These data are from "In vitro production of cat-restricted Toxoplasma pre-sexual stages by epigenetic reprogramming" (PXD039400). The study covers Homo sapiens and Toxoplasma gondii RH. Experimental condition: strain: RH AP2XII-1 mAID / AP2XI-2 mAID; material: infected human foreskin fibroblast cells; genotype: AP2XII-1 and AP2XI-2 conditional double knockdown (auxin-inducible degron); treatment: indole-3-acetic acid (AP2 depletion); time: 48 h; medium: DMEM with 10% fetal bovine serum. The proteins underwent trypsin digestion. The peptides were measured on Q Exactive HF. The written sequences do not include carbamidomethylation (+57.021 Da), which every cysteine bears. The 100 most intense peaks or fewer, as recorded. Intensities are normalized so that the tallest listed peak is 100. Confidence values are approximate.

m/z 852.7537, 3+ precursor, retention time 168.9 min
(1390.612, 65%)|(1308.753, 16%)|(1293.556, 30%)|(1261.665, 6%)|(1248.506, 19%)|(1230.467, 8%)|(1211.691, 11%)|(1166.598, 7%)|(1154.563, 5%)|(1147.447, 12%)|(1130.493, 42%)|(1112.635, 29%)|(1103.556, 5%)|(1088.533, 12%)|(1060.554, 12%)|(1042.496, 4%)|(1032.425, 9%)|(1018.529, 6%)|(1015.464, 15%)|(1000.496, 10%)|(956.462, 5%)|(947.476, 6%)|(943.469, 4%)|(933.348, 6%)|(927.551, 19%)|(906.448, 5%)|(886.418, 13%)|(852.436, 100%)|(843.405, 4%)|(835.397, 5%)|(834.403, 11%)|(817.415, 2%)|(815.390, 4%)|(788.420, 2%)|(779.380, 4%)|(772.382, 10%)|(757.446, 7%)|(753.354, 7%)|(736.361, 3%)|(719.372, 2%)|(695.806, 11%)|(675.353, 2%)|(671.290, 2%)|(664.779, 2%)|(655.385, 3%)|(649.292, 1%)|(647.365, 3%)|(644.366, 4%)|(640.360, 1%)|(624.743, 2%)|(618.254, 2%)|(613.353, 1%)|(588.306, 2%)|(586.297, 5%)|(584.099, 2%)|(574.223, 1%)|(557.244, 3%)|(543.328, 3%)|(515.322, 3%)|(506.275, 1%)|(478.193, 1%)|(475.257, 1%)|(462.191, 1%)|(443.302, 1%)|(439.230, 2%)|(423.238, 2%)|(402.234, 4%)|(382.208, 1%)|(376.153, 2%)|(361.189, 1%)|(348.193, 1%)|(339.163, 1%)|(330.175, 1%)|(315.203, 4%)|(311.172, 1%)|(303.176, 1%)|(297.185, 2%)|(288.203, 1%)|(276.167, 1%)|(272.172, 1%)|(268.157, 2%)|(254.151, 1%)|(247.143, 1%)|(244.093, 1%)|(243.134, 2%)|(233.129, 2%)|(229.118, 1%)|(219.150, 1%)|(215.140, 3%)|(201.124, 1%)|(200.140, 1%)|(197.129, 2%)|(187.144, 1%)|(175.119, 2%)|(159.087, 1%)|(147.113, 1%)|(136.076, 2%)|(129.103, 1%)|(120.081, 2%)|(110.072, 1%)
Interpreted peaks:
147.11	y1 +K
315.20	y3 +PA
402.23	y4 +S
515.32	y5 +L
644.37	y6 +E
757.45	y7 +L
927.55	y9 +GL
1112.64	y11 +GQ
1211.69	y12 +V
1308.75	y13 +P
943.47	y18^2+
1000.50	y19^2+ +N
557.24	b6
671.29	b7 +N
933.35	b9 +M(ox)D
1032.43	b10 +V
1147.45	b11 +D
574.22	b11^2+
1248.51	b12 +T
624.74	b12^2+
129.10	y1-H2O
200.14	y2-H2O
201.12	y2-NH3
1088.53	y21-H2O^2+
1230.47	b12-H2O
254.15	int. PVG
382.21	int. PVGQ
110.07	H immonium
120.08	F immonium
Proposed sequence: SGFAGHNM(ox)DVDTPVGQGLLELSPAK
How sure: high
Modified residues: oxidation on M8 | Monoisotopic mass: 2555.2326 Da | Precursor error: +2.6 ppm | Matched intensity: 30% | Neutral mass: 2555.239 Da | Residues the ladder does not order: S1-H6, M8-D9, G15-Q16, G17-L18, P23-A24
Apparently also in the isolation window: ELAPYDENWFYTR, charge 2, m/z 852.39; its peaks: y1 175.12, b2 243.13, y2 276.17, y3 439.23, y4 586.30, y5 772.38, y6 886.42, y7 1015.46, y8 1130.49, y9 1293.56, y10 1390.61